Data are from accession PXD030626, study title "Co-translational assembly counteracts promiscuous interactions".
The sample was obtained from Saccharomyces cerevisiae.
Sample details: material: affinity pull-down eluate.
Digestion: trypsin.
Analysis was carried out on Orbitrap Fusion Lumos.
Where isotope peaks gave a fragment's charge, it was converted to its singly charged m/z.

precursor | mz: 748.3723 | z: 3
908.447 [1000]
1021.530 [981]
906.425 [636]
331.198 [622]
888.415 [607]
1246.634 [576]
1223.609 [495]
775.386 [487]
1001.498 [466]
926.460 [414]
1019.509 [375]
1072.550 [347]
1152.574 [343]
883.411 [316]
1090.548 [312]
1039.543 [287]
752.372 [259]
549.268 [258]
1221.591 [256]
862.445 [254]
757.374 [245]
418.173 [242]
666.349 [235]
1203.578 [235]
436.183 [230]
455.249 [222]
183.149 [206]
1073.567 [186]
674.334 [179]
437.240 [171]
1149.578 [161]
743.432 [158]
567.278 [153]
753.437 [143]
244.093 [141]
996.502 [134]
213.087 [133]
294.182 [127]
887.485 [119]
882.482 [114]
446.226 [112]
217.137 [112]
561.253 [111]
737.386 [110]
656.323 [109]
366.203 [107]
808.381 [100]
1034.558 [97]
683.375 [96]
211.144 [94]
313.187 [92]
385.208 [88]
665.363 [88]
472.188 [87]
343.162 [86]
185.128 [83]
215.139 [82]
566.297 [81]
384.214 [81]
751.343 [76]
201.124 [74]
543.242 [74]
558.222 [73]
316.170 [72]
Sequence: [-17.0265]-QPGSTIVAGDIMAIMTLDDPSK (very strong)
Mass error: +4.0 ppm
Ion assignments: y3 = 331.198, y4 = 446.226, y5 = 561.253, y6 = 674.334, y7 = 775.386, y8 = 906.425, y9 = 1019.509, y10 = 1090.548, y11 = 1221.591, b6 = 567.278, b7 = 666.349, b8 = 737.386, y3-H2O = 313.187, y5-H2O = 543.242, y6-H2O = 656.323, y7-H2O = 757.374, y8-H2O = 888.415, y9-H2O = 1001.498, y11-H2O = 1203.578, b5-H2O = 436.183, b6-H2O = 549.268, internal AI = 185.128, internal DP = 213.087, internal TI = 215.139, internal AGD = 244.093, internal IMA = 316.170, internal PGST = 343.162